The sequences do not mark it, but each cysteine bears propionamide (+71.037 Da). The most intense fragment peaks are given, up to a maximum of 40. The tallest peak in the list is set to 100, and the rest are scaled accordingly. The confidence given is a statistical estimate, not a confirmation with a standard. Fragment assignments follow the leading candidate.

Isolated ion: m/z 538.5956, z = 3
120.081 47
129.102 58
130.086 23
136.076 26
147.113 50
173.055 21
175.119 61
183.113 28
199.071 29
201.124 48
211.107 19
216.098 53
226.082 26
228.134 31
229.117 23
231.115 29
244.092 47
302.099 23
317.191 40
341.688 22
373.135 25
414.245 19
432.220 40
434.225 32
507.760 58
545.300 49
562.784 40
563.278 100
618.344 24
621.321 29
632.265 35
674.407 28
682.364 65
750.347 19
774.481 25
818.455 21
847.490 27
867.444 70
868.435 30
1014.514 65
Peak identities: 175.119 [y1] | 317.191 [y3] | 432.220 [y4] | 545.300 [y5] | 682.364 [y6] | 341.688 [y6(2+)] | 867.444 [y8] | 434.225 [y8(2+)] | 1014.514 [y9] | 507.760 [y9(2+)] | 621.321 [y11(2+)] | 244.092 [b2] | 373.135 [b3] | 562.784 [y10-18(2+)] | 563.278 [y10-17(2+)] | 226.082 [b2-18] | 216.098 [a2] | 201.124 [internal-EV-28] | 211.107 [internal-EV-18] | 228.134 [internal-VQ] | 229.117 [internal-EV] | 120.081 [imm F]
Possible sequences: {"NEEVQFGQHLDAAR": "almost certain, 99%"}
Elemental formula: C68H104N22O24
Mass error: +3.5 ppm
Bonds covered: 9 of 13
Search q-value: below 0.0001
Protein: Ribosomal oxygenase 1 (RIOX1, Q9H6W3)
Protein positions: 253-266
Order not shown by the fragments: N1-E2, V4-Q5, G7-Q8

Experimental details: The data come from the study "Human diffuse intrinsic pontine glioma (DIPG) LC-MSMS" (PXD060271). Organism of origin: Homo sapiens. Enzyme: trypsin. Fragment spectra were generated by HCD and measured on Q Exactive HF.